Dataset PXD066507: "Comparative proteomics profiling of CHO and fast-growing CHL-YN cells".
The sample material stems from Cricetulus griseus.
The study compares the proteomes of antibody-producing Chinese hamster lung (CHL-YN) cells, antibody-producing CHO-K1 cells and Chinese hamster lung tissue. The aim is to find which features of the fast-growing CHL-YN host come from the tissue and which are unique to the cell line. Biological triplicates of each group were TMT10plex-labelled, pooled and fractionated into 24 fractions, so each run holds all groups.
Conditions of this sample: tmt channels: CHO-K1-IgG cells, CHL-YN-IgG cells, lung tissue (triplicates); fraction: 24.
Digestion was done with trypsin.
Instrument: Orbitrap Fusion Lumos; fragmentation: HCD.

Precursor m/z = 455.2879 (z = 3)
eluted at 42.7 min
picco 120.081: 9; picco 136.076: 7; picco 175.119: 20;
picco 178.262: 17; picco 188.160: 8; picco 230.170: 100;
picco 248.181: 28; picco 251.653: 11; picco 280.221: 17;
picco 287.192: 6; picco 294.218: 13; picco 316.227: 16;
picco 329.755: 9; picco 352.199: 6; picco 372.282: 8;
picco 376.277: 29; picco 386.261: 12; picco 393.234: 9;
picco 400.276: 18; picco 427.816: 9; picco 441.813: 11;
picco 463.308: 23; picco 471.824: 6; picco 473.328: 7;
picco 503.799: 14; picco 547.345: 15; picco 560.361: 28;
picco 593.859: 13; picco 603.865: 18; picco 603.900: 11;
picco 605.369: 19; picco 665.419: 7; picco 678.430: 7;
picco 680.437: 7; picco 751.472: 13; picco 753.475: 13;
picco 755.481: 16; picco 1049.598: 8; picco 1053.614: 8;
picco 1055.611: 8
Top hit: [TMT6plex]-GIFTRPSK[TMT6plex] - 99%
PTMs: a TMT 6/10/11-plex tag on the N-terminus and a TMT 6/10/11-plex tag on K8
Molecular formula: C57[13C]8H108N14[15N]2O15
Calculated monoisotopic mass: 1362.8389 Da
Error: +2.2 ppm
Bond coverage: 6 of 7
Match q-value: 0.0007
Order not shown by the fragments: T4-R5
Peak identities:
- whole tag, 230.170
- y1, 376.277
- y3, 560.361
- y2, 463.308
- b2, 400.276
- b3, 547.345
- immonium F, 120.081
- a2, 372.282
- b1, 287.192